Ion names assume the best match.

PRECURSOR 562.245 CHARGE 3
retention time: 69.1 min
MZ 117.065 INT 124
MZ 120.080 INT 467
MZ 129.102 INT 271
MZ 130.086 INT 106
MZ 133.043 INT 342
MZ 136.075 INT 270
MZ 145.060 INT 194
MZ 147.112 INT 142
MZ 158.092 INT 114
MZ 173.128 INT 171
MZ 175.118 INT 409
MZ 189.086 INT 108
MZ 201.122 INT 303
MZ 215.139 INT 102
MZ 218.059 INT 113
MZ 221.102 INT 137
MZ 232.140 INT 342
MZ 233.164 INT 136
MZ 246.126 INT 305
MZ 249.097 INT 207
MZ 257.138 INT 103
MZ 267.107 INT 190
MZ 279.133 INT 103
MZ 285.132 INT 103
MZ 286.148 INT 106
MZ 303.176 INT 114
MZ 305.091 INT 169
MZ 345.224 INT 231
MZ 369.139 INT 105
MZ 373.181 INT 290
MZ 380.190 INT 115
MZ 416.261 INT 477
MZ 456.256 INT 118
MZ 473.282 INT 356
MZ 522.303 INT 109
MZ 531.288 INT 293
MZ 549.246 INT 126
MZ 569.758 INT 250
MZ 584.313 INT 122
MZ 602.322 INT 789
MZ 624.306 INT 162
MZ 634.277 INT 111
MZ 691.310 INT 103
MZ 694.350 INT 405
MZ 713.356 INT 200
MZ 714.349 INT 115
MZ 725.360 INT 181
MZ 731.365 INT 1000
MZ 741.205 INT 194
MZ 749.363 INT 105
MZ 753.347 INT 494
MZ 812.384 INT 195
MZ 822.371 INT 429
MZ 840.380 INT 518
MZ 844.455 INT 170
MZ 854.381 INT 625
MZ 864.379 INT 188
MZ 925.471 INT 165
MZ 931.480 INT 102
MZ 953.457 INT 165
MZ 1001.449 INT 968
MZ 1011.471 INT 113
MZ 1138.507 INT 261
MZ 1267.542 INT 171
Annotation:
175.118,y1 +R
303.176,y2 +Q
416.261,y3 +I
531.288,y4 +D
694.350,y5 +Y
854.381,y6 +C(cam)
1001.449,y7 +F
1138.507,y8 +H
569.758,y8^2
1267.542,y9 +E
634.277,y9^2
145.060,b2 +SG
305.091,b3 +C(cam)
158.092,y1-NH3
286.148,y2-NH3
257.138,y4-H2O^2
117.065,a2
380.190,internal-IEH
120.080,imm. F
133.043,imm. C(cam)
136.075,imm. Y
Peptide: SGC(cam)IEHFC(cam)YDIQR [0.99]
Molecular formula: C71H105N21O23S2
Matched intensity: 39%
Backbone bonds with an ion: 11 of 12
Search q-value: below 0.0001
Source protein: protein-glutamine gamma-glutamyltransferase (MEDL_66631, A0A8S3VN96)
Location: 534-546
Taxon: Mytilus edulis
Neutral mass: 1683.713 Da
Order not fixed by the main ion series: S1-G2
Further peaks fit a co-eluting peptide: DTRPPGESLEEQIGR, 3+, precursor 561.95. Ions: y2 232.140, y3 345.224, b3 373.181, y4 473.282, y5 602.322, b6 624.306, y6 731.365, b7 753.347, b8 840.380, y7 844.455, y8 931.480

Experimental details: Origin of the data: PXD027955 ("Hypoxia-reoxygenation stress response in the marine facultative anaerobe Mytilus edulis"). The sample material stems from Mytilus edulis. Sample details: material: digestive gland mitochondria; extract: phosphoprotein enrichment; treatment: hypoxia-reoxygenation (10 min anoxia, 15 min reoxygenation). Peptides were produced with trypsin as the protease. Mass spectrometer: Q Exactive.